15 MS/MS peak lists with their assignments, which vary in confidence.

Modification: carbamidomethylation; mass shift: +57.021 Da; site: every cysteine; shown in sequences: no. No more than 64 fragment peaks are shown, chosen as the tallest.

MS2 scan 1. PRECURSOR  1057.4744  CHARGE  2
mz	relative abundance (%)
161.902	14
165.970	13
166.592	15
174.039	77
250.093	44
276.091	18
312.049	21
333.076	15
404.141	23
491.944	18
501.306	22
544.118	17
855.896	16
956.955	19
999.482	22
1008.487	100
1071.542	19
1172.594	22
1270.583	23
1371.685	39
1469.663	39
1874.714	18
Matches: unidentified

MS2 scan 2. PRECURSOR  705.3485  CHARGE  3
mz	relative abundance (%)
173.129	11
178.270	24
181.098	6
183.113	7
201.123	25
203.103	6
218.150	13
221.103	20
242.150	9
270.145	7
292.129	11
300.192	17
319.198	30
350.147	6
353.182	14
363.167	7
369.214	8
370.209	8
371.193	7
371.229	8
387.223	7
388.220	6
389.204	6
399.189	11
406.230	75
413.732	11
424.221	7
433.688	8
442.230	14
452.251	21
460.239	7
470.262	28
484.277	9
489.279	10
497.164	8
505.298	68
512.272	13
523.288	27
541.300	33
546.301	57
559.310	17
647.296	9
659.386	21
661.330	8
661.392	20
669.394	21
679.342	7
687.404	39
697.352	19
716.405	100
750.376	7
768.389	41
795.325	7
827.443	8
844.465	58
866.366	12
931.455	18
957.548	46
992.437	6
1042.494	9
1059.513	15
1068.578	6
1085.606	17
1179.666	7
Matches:
  IST[+79.9663]DIGQAYQLQGLGSNLR (confidence 65%)
  IS[+79.9663]TDIGQAYQLQGLGSNLR (confidence 35%)
The site of the modification is ambiguous.
Fragment ions (top candidate):
  173.129 a2
  183.113 b2-H2O
  201.123 b2
  242.150 internal QL
  292.129 internal YQ
  363.167 internal QAY
  370.209 internal QLQ
  399.189 b4-H3PO4
  413.732 y8-H2O^2
  489.279 y4
  497.164 b4
  512.272 b5-H3PO4
  546.301 y5
  659.386 y6
  697.352 b7-H3PO4
  716.405 y7
  768.389 b8-H3PO4
  795.325 b7
  827.443 y8-NH3
  844.465 y8
  866.366 b8
  931.455 b9-H3PO4
  957.548 y9
  1059.513 b10-H3PO4
  1068.578 y10-NH3
  1085.606 y10

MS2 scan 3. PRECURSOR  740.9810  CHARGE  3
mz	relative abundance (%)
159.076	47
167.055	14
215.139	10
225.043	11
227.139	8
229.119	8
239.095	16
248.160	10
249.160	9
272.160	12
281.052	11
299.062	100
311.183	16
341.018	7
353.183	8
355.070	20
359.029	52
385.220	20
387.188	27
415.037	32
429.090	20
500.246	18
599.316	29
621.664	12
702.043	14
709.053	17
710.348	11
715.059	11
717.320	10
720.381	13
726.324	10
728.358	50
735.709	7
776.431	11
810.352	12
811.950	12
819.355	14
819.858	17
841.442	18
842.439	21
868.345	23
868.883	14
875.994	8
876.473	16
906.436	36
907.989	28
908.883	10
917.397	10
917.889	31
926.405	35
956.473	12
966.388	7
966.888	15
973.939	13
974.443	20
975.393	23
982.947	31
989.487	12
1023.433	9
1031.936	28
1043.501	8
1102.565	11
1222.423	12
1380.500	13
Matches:
  SALDVGEHS[+79.9663]DSSDIEVDHTK (confidence 60%)
  SALDVGEHSDS[+79.9663]SDIEVDHTK (confidence 35%)
The site of the modification is ambiguous.
Fragment ions (top candidate):
  159.076 b2
  229.119 internal LD
  248.160 y2
  272.160 b3
  385.220 y3
  387.188 b4
  500.246 y4
  599.316 y5
  710.348 y6-H2O
  726.324 y13-H3PO4^2
  728.358 y6
  819.355 y15-H3PO4^2
  819.858 y15-H3PO4^2 isotope
  841.442 y7
  868.345 y15^2
  868.883 y16-H3PO4^2
  908.883 y16-H2O^2
  926.405 y17-H3PO4^2
  956.473 y8
  966.388 y17-H2O^2
  966.888 y17-NH3^2
  975.393 y17^2
  982.947 y18-H3PO4^2
  1031.936 y18^2
  1043.501 y9
  1380.500 b13

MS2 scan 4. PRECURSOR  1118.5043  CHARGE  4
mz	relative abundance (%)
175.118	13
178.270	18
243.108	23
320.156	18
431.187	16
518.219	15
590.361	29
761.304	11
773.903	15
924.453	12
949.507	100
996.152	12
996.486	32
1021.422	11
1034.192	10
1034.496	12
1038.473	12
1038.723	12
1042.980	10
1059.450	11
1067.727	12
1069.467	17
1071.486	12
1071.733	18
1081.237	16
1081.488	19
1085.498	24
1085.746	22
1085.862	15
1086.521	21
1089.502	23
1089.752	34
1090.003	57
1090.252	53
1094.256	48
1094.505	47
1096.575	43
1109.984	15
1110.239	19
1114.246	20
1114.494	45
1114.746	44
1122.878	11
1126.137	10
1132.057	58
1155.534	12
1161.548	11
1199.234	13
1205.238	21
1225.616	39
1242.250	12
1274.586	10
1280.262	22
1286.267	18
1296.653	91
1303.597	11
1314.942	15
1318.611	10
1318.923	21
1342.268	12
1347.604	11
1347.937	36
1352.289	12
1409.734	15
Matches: no reliable match

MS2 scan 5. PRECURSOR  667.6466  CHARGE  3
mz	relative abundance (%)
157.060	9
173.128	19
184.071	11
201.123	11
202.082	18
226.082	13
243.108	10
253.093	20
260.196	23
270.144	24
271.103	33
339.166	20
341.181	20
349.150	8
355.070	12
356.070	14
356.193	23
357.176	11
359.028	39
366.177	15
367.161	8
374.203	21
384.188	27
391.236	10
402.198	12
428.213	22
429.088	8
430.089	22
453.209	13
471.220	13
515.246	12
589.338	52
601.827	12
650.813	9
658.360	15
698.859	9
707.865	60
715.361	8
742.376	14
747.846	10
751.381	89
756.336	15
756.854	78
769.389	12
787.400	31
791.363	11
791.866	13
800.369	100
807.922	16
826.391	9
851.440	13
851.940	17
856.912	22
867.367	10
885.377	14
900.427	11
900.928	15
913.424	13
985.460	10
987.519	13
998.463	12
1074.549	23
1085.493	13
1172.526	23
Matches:
  GGSSLSPDKSSLES[+79.9663]PTMLK (confidence 98%)
Residues the ladder does not order: G1-S3, P7-D8, P15-T16, L18-K19
Fragment ions:
  173.128 internal SL-CO
  184.071 b3-H2O
  201.123 internal SL
  202.082 b3
  260.196 y2
  271.103 b4-H2O
  341.181 internal PDK
  374.203 a5
  384.188 b5-H2O
  391.236 y3
  402.198 b5
  428.213 internal SPDK
  471.220 b6-H2O
  515.246 internal PDKSS
  589.338 y5
  601.827 y11-H3PO4^2
  650.813 y11^2
  658.360 y6-H3PO4
  707.865 y13-H3PO4^2
  747.846 y13-H2O^2
  751.381 y14-H3PO4^2
  756.336 y6
  756.854 y13^2
  787.400 y7-H3PO4
  791.363 y14-H2O^2
  791.866 y14-H2O^2 isotope
  800.369 y14^2
  807.922 y15-H3PO4^2
  851.440 y16-H3PO4^2
  851.940 y16-H3PO4^2 isotope
  856.912 y15^2
  867.367 y7-H2O
  885.377 y7
  900.427 y16^2
  900.928 y16^2 isotope
  985.460 b11-H2O
  987.519 y9-H3PO4
  998.463 y8
  1074.549 y10-H3PO4
  1085.493 y9
  1172.526 y10

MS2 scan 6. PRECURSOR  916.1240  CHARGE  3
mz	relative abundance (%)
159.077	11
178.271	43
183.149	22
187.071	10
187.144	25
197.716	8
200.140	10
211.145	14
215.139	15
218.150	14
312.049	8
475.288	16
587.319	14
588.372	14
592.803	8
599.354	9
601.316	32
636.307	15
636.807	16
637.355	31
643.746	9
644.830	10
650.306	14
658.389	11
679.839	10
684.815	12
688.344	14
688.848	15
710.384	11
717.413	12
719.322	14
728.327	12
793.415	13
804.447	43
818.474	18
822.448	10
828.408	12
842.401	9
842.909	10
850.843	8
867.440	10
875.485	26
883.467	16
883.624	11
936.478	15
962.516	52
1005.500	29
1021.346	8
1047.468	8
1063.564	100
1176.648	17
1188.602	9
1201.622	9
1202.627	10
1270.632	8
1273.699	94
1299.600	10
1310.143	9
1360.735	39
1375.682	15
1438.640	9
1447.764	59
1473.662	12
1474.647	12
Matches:
  KSSLNKYDS[+79.9663]PVSSPITSASELGSIAK (confidence 98%)
Residues the ladder does not order: K1-K6, Y7-D8, P10-V11, G22-I24, A25-K26
Fragment ions:
  159.077 internal SA
  183.149 internal PI-CO
  187.144 internal IT-CO
  200.140 y2-H2O
  211.145 internal PI
  215.139 internal IT
  218.150 y2
  475.288 y5
  588.372 y6
  601.316 b11-H3PO4^2
  637.355 y13^2
  644.830 b12-H3PO4^2
  650.306 b11^2
  658.389 b6
  684.815 b12-H2O^2
  688.344 b13-H3PO4^2
  688.848 b13-H3PO4^2 isotope
  717.413 y7
  728.327 b13-H2O^2
  793.415 b15-H3PO4^2
  804.447 y8
  822.448 y17^2
  842.401 b15^2
  842.909 b15^2 isotope
  875.485 y9
  883.467 precursor-H3PO4^3
  936.478 b8
  962.516 y10
  1005.500 b9-H3PO4
  1063.564 y11
  1176.648 y12
  1201.622 b11-H3PO4
  1202.627 b11-H3PO4 isotope
  1273.699 y13
  1299.600 b11
  1360.735 y14
  1375.682 b13-H3PO4
  1447.764 y15
  1473.662 b13
  1474.647 b13 isotope

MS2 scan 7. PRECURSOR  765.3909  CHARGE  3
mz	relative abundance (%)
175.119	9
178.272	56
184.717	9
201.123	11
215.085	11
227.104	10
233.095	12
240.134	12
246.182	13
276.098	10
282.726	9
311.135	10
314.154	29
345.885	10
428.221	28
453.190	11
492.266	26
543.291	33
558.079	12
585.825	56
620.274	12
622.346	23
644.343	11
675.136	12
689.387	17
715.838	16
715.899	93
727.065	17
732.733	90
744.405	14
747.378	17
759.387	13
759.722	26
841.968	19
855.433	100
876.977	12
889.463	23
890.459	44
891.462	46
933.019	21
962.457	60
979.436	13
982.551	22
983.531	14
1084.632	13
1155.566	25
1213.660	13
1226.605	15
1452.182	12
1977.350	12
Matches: not identified

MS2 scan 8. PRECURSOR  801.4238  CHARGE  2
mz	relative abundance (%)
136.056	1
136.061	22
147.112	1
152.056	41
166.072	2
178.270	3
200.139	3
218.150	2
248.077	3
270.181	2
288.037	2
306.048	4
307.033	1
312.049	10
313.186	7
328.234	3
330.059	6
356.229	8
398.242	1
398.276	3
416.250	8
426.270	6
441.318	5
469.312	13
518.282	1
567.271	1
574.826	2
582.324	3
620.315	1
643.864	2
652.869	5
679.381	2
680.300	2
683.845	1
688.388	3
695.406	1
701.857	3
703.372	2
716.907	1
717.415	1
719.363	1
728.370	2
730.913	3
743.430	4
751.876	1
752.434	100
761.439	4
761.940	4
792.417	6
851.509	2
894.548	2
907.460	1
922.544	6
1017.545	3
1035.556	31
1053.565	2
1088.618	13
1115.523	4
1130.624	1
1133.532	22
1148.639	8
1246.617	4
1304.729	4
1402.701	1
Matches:
  AKGVIPERAPS[+79.9663]PTAK (confidence 99%)
Residues the ladder does not order: A1-K2, G3-V4, P6-E7, P10-S11, P12-T13
Fragment ions:
  147.112 y1
  200.139 b2
  218.150 y2
  270.181 internal GVI
  328.234 a4
  356.229 b4
  398.242 y4-H2O
  398.276 internal KGVI
  416.250 y4
  441.318 a5
  469.312 b5
  518.282 y10-H3PO4^2
  567.271 y10^2
  574.826 y11-H3PO4^2
  582.324 y6-H3PO4
  643.864 b13-H3PO4^2
  652.869 y13-H3PO4^2
  679.381 b14-H3PO4^2
  680.300 y6
  683.845 b13-H2O^2
  695.406 b7
  701.857 y13^2
  719.363 b14-H2O^2
  728.370 b14^2
  752.434 precursor-H3PO4^2
  792.417 precursor-H2O^2
  851.509 b8
  894.548 a9
  922.544 b9
  1035.556 y10-H3PO4
  1088.618 b11-H3PO4
  1115.523 y10-H2O
  1133.532 y10
  1148.639 y11-H3PO4
  1246.617 y11
  1304.729 y13-H3PO4
  1402.701 y13

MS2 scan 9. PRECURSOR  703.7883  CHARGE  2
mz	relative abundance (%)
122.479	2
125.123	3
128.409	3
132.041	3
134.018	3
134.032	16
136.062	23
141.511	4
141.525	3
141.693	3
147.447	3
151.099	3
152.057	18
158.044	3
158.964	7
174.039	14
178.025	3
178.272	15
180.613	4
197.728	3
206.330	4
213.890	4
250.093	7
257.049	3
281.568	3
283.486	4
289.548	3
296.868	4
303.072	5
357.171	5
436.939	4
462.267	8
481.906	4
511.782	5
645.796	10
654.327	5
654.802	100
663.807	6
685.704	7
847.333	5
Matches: unknown

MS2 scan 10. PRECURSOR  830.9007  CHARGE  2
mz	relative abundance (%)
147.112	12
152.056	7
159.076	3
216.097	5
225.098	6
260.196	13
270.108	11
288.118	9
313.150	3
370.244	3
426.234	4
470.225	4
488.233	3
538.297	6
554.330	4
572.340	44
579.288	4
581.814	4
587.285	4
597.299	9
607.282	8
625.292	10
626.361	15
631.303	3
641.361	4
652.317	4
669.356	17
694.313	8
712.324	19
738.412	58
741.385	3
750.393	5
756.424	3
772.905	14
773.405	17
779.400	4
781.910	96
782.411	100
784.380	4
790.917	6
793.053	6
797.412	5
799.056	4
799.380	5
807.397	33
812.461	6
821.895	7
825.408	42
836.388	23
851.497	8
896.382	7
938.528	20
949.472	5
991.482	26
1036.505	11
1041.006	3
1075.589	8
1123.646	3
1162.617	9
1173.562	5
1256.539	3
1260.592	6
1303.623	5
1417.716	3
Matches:
  ASELSHSLPS[+79.9663]PSQIK (confidence 99%)
Residues the ladder does not order: A1-S2, P9-S10, P11-Q13
Fragment ions:
  147.112 y1
  159.076 b2
  216.097 internal SQ
  225.098 internal SH
  260.196 y2
  270.108 b3-H2O
  288.118 b3
  313.150 internal PSQ
  370.244 y3-H2O
  426.234 internal PSQI
  470.225 b5-H2O
  488.233 b5
  538.297 y10-H3PO4^2
  554.330 y5-H2O
  572.340 y5
  581.814 y11-H3PO4^2
  587.285 y10^2
  597.299 a6
  607.282 b6-H2O
  625.292 b6
  641.361 y6-H3PO4
  652.317 b13-H3PO4^2
  694.313 b7-H2O
  712.324 b7
  738.412 y7-H3PO4
  781.910 precursor-H3PO4^2
  782.411 precursor-H3PO4^2 isotope
  797.412 a8
  807.397 b8-H2O
  821.895 precursor-H2O^2
  825.408 b8
  836.388 y7
  851.497 y8-H3PO4
  938.528 y9-H3PO4
  949.472 y8
  991.482 b10-H3PO4
  1036.505 y9
  1075.589 y10-H3PO4
  1162.617 y11-H3PO4
  1173.562 y10
  1260.592 y11
  1303.623 b13-H3PO4

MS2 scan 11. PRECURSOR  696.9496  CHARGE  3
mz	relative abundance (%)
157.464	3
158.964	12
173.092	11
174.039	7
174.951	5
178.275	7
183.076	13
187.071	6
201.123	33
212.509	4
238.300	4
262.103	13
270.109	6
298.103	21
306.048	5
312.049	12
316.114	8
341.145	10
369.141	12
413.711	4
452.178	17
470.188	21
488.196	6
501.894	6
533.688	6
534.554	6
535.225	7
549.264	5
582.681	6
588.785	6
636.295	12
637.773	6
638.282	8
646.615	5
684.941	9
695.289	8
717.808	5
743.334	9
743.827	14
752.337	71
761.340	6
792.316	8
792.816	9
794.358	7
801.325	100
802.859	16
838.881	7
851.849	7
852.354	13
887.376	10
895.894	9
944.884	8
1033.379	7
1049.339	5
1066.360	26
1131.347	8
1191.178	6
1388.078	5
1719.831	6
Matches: unknown

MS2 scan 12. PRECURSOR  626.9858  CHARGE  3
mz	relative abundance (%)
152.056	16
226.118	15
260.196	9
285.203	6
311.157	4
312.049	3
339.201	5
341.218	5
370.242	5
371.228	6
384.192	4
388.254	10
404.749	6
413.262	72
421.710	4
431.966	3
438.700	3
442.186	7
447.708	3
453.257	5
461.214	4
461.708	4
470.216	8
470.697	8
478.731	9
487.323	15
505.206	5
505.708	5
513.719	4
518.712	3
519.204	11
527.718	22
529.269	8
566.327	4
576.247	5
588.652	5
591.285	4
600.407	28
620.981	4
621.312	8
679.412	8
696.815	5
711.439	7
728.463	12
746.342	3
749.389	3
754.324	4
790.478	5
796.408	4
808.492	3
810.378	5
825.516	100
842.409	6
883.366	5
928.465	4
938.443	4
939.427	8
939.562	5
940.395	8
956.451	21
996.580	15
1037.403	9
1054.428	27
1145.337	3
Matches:
  RKS[+79.9663]SSQEGNPQLVQLK (confidence 40%)
  RKSS[+79.9663]SQEGNPQLVQLK (confidence 35%)
  RKSSS[+79.9663]QEGNPQLVQLK (confidence 20%)
The site of the modification is ambiguous.
Fragment ions (top candidate):
  226.118 internal PQ
  260.196 y2
  285.203 b2
  339.201 internal PQL
  341.218 internal QLV
  370.242 y3-H2O
  371.228 y3-NH3
  388.254 y3
  404.749 y7-NH3^2
  413.262 y7^2
  421.710 b8-H3PO4^2
  442.186 b7^2
  470.697 b8^2
  478.731 b9-H3PO4^2
  487.323 y4
  518.712 b9-H2O^2
  519.204 b9-NH3^2
  527.718 b9^2
  566.327 internal PQLVQ
  576.247 b10^2
  591.285 b11-H3PO4^2
  600.407 y5
  620.981 precursor-H2O^3
  621.312 precursor-NH3^3
  679.412 internal PQLVQL
  696.815 b12^2
  711.439 y6-NH3
  728.463 y6
  754.324 b6
  808.492 y7-NH3
  810.378 b14^2
  825.516 y7
  842.409 b8-H3PO4
  883.366 b7
  939.562 y8
  956.451 b9-H3PO4
  996.580 y9
  1037.403 b9-NH3
  1054.428 b9

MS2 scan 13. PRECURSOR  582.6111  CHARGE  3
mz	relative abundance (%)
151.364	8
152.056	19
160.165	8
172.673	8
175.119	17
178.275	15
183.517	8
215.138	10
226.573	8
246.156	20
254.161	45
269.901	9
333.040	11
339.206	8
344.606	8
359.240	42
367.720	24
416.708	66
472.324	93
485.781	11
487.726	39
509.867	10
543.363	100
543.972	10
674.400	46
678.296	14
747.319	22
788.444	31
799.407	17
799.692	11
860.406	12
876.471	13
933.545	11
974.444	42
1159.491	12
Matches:
  RPSS[+79.9663]AVS[+79.9663]LNMALLAR (confidence 50%)
  RPS[+79.9663]SAVS[+79.9663]LNMALLAR (confidence 45%)
The site of the modification is ambiguous.
Fragment ions (top candidate):
  175.119 y1
  246.156 y2
  254.161 b2
  359.240 y3
  472.324 y4
  485.781 y9-H3PO4^2
  487.726 b9-H3PO4^2
  543.363 y5
  674.400 y6
  678.296 b6
  747.319 b7-H3PO4
  788.444 y7
  860.406 b8-H3PO4
  974.444 b9-H3PO4

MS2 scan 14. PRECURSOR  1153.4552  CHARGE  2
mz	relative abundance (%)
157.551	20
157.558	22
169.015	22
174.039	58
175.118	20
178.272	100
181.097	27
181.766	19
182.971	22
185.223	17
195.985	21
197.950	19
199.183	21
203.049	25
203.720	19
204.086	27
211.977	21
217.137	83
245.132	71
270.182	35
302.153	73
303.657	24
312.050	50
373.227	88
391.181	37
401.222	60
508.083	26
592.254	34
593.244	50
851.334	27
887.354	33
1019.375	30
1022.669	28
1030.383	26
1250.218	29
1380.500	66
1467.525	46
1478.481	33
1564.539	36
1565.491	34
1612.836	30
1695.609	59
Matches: unknown

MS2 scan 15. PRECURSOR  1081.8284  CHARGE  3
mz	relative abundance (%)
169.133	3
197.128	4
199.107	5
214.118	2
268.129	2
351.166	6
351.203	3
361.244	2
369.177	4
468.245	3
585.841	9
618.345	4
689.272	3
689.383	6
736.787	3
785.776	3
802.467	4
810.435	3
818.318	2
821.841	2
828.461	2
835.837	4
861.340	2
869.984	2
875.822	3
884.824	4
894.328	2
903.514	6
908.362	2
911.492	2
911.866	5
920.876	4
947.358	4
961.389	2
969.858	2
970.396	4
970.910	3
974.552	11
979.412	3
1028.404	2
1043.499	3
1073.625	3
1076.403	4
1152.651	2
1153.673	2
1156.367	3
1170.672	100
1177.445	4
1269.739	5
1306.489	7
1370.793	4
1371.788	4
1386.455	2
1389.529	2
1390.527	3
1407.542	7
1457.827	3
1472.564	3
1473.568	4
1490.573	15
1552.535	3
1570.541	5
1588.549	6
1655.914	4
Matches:
  KGSGEDDEEETETT[+79.9663]PTSTVPVATIAQETLK (confidence 95%)
Residues the ladder does not order: K1-D7, P15-T16, Q26-E27, T28-K30
Fragment ions:
  169.133 internal VP-CO
  197.128 internal VP
  199.107 internal PT
  361.244 y3
  585.841 y11^2
  618.345 y5
  689.272 b7
  689.383 y6
  785.776 b14-H2O^2
  802.467 y7
  818.318 b8
  828.461 y16^2
  869.984 y17-H3PO4^2
  884.824 b16-H2O^2
  903.514 y8
  947.358 b9
  974.552 y9
  1028.404 b19-H2O^2
  1073.625 y10
  1076.403 b10
  1152.651 y11-H2O
  1153.673 y11-H2O isotope
  1170.672 y11
  1177.445 b11
  1269.739 y12
  1306.489 b12
  1370.793 y13
  1371.788 y13 isotope
  1389.529 b13-H2O
  1390.527 b13-NH3
  1407.542 b13
  1457.827 y14
  1490.573 b14-H3PO4
  1570.541 b14-H2O
  1588.549 b14
  1655.914 y16

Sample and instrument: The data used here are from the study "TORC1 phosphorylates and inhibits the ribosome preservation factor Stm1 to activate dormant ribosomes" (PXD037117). The study covers Saccharomyces cerevisiae and Homo sapiens. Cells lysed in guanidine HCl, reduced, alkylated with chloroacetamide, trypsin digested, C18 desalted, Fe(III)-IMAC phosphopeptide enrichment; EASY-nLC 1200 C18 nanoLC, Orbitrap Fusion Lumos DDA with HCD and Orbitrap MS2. Mass spectrometer used: Orbitrap Fusion Lumos.